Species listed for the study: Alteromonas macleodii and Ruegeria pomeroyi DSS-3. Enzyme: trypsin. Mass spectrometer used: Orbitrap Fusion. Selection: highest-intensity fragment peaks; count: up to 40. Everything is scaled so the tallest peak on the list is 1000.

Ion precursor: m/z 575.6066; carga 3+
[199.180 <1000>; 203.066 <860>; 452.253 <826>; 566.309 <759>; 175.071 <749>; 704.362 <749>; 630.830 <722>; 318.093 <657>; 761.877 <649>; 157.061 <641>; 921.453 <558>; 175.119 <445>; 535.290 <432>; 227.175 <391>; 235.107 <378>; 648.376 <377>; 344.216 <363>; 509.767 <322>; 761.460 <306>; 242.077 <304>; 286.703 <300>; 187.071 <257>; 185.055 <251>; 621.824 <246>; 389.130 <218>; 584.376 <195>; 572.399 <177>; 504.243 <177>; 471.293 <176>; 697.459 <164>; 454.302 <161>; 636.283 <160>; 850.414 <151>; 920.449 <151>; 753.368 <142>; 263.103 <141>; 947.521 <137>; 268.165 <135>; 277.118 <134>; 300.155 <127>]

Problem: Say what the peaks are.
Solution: [(175.071, "a2"), (175.119, "y1"), (185.055, "b2-H2O"), (203.066, "b2"), (235.107, "int DF-CO"), (263.103, "int DF"), (277.118, "int FE"), (286.703, "y4++"), (318.093, "b3"), (344.216, "y5++"), (452.253, "y7++"), (509.767, "y8++"), (566.309, "y9++"), (572.399, "y4"), (621.824, "y10-H2O++"), (630.830, "y10++"), (704.362, "y11++"), (753.368, "y12-NH3++"), (761.877, "y12++")]

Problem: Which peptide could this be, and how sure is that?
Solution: SDDFELDTDDLKRR
P(correct): 99%
Alternatives: none in contention

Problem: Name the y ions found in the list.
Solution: y1, y4, y5, y7, y8, y9, y10, y11 and y12.

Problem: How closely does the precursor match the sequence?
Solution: Error in ppm: -1.9 (calculated m/z 575.6077).

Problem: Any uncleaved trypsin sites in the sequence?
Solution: It contains 2, located after K12 and R13.